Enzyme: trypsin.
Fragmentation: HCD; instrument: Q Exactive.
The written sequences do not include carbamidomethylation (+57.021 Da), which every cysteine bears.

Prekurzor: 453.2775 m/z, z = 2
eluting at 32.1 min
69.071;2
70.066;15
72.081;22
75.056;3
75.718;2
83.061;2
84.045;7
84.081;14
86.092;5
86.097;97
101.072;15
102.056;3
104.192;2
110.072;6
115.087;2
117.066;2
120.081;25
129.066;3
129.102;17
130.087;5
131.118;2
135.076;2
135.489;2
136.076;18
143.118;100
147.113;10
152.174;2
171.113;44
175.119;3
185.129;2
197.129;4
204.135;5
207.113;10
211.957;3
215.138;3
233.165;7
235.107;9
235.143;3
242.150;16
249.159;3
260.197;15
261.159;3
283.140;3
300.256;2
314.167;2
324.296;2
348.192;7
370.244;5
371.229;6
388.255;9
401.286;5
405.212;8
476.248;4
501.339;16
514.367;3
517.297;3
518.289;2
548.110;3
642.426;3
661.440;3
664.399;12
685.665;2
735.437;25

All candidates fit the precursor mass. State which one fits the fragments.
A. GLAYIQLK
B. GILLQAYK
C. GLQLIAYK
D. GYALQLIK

Best fit: A

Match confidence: 0.99
Fragment annotation:
143.118 a2
86.097 imm. L/I
171.113 b2
735.437 y6
136.076 imm. Y
129.102 y1-H2O
242.150 b3
501.339 y4
101.072 imm. Q
260.197 y2
84.081 imm. K-NH3
664.399 y5
207.113 internal AY-CO
147.113 y1
235.107 internal AY
388.255 y3
405.212 b4
348.192 internal LAY
84.045 imm. Q-NH3
371.229 y3-NH3
130.087 y1-NH3
370.244 y3-H2O
476.248 internal AYIQ
518.289 b5
185.129 internal LA